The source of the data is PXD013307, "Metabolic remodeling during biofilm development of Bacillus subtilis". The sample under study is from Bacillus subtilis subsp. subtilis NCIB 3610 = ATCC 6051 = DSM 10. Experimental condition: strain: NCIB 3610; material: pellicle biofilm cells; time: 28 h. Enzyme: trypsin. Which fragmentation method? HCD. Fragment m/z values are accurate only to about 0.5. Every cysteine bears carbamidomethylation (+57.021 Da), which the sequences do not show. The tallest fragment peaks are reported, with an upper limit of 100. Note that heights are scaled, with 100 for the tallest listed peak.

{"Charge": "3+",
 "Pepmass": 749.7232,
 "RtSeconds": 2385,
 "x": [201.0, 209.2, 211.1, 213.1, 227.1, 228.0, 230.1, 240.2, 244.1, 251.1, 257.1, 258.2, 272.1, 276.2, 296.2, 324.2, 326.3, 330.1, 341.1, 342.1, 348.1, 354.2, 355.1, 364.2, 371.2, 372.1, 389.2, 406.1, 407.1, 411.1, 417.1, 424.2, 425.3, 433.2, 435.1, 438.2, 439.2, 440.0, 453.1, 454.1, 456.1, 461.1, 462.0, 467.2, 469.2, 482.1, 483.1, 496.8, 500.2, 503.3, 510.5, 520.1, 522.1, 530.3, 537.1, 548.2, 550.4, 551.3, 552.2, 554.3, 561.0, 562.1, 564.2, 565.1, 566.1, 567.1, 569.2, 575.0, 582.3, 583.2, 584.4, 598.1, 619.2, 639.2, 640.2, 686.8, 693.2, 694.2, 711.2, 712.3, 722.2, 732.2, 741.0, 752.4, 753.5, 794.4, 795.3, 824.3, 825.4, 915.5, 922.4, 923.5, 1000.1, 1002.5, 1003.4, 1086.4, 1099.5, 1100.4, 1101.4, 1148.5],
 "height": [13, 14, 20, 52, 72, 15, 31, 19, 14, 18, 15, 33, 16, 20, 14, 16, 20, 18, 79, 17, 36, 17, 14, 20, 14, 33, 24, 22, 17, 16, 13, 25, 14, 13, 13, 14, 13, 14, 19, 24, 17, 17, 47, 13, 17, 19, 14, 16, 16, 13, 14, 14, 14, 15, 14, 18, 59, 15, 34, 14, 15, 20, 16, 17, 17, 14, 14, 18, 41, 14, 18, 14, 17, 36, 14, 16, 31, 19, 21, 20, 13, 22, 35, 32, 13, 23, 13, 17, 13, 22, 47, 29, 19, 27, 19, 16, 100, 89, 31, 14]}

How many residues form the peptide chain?
Length: 19 residues.

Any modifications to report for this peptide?
No, none to report.

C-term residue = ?
Lysine (K).

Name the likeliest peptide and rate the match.
1. KKDPLPDQPEPSYLSYIEK - 0.99

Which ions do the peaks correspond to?
257.1 is b2, 276.2 is y2, 354.2 is b3-18, 371.2 is y3-18, 372.1 is b3, 389.2 is y3, 462.0 is b8^2, 469.2 is b4, 510.5 is b9^2, 550.4 is y9^2, 552.2 is y4, 575.0 is b10^2, 582.3 is b5, 583.2 is b5 13C, 639.2 is y5, 640.2 is y5 13C, 752.4 is y6, 753.5 is y6 13C, 794.4 is b7, 795.3 is b7 13C, 915.5 is y7, 922.4 is b8, 923.5 is b8 13C, 1002.5 is y8, 1003.4 is y8 13C, 1099.5 is y9, 1100.4 is y9 13C, 1148.5 is b10